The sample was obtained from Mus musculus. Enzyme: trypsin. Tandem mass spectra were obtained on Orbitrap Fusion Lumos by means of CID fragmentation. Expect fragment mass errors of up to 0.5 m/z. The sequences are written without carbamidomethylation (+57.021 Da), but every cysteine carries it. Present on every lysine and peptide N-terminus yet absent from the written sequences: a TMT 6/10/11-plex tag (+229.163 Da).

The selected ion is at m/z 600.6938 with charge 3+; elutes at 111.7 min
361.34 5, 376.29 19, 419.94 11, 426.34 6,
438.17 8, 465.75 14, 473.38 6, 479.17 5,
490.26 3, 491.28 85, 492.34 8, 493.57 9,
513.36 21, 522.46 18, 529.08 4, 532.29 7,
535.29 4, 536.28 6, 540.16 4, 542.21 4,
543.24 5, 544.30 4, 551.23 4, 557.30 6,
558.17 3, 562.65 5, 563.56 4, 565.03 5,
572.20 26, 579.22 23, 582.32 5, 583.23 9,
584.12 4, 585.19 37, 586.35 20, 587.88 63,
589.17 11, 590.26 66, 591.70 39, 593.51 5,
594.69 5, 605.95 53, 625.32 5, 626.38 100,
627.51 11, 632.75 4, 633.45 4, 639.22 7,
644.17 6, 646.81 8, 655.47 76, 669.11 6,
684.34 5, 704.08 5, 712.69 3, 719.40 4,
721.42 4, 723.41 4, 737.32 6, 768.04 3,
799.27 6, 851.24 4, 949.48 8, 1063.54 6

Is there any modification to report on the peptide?
No, none.

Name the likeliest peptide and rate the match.
LGILPPENFVDK (high)

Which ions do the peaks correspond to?
376.29 y1; 491.28 y2; 492.34 y2 isotope; 513.36 b3; 532.29 b8^2; 579.22 y8-NH3^2 or y8-H2O^2; 587.88 y8^2; 590.26 y3; 605.95 b9^2; 626.38 b4; 627.51 b4 isotope; 655.47 b10^2; 719.40 y4-H2O; 723.41 b5; 737.32 y4; 949.48 b7; 1063.54 b8

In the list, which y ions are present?
y1, y2, y3, y4 and y8.